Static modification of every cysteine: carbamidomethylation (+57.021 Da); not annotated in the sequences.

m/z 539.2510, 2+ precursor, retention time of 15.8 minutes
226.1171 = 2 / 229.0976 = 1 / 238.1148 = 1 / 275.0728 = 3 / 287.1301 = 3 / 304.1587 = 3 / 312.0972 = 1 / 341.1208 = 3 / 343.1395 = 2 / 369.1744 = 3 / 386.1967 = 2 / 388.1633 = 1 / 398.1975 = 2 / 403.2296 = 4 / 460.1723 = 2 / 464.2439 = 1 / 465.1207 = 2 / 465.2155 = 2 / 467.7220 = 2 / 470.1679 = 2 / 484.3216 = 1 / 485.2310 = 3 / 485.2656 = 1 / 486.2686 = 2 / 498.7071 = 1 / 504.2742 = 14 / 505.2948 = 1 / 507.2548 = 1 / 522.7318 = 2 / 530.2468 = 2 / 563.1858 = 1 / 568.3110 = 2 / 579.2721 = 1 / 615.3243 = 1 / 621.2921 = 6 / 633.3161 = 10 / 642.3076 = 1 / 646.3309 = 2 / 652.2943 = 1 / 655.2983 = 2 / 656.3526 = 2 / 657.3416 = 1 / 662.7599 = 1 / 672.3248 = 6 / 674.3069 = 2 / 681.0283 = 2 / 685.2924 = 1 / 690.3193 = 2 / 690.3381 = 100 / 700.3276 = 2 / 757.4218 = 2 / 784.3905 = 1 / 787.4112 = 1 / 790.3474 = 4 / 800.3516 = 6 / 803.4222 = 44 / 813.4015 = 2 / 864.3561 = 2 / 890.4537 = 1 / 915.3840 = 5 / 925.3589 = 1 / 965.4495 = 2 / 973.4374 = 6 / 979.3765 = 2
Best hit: NCIGETVER
Confidence: firm
Calculated mass: 1076.4921 Da
Precursor mass error: -4.3 ppm
Backbone bonds with an ion: 6 of 8
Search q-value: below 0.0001
Observed mass: 1076.487 Da
Stretches of unproven order: N1-C2, E8-R9
Matched peaks: 304.1587: y(2); 403.2296: y(3); 504.2742: y(4); 633.3161: y(5); 690.3381: y(6); 803.4222: y(7); 388.1633: b(3); 287.1301: y(2)-NH3; 486.2686: y(4)-H2O; 672.3248: y(6)-H2O; 530.2468: parent-H2O^2

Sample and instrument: The protease here was trypsin. Which instrument? timsTOF Pro.